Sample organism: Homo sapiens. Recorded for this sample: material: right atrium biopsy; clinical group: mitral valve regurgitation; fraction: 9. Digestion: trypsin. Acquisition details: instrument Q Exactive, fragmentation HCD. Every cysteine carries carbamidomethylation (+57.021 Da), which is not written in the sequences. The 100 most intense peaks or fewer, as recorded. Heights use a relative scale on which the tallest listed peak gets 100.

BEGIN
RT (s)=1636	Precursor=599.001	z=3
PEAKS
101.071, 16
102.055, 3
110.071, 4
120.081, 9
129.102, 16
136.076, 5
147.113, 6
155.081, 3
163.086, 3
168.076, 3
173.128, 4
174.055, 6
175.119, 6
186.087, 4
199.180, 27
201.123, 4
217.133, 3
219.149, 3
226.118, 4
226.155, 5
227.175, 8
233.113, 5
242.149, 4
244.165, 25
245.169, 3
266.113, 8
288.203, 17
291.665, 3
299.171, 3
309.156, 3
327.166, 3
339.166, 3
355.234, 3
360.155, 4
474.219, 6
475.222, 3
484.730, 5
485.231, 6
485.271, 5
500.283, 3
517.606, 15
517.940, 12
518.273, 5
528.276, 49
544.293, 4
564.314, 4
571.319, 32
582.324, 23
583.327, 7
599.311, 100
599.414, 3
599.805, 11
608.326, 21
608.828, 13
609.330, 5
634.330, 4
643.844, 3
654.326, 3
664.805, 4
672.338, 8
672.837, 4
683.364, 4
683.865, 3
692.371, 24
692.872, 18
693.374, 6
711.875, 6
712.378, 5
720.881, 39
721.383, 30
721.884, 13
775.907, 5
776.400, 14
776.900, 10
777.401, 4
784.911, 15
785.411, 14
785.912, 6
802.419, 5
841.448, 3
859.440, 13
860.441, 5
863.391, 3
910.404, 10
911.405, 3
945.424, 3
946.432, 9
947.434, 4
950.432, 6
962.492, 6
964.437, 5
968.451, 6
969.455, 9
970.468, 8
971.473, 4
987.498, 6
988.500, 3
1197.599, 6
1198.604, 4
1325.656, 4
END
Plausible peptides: {"LLQGPAPRPPGEPPGSPK": "99%"}
Modifications: none; Calculated mass: 1793.9788 Da; Matched intensity: 47%; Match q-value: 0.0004; Protein match: PGC-1 and ERR-induced regulator in muscle protein 1 (PERM1, Q5SV97); Neutral mass: 1793.981 Da; Stretches of unproven order: P7-R8, P9-E12, P14-S16
Identified fragments:
ion	m/z
imm. Q	101.07
imm. E	102.06
y1-H2O	129.10
y1	147.11
a2	199.18
GPA internal	226.12
y2-H2O	226.16
b2	227.18
y2	244.17
y2 M+1	245.17
y6²⁺	291.67
LQG internal	299.17
PPGS internal	339.17
b3	355.23
y5	485.27
y6-H2O	564.31
y6	582.32
y6 M+1	583.33
y12²⁺	608.33
y12²⁺ M+1	608.83
y12²⁺ M+2	609.33
PRPPGE internal	634.33
y13²⁺	643.84
y14-H2O²⁺	683.36
y14-H2O²⁺ M+1	683.87
y14²⁺	692.37
y14²⁺ M+1	692.87
y14²⁺ M+2	693.37
y15-H2O²⁺	711.88
y15-H2O²⁺ M+1	712.38
y15²⁺	720.88
y15²⁺ M+1	721.38
y15²⁺ M+2	721.88
y16-H2O²⁺	775.91
y16-NH3²⁺	776.40
y16-NH3²⁺ M+1	776.90
y16-NH3²⁺ M+2	777.40
y16²⁺	784.91
y16²⁺ M+1	785.41
y16²⁺ M+2	785.91
y17²⁺	841.45
y10	962.49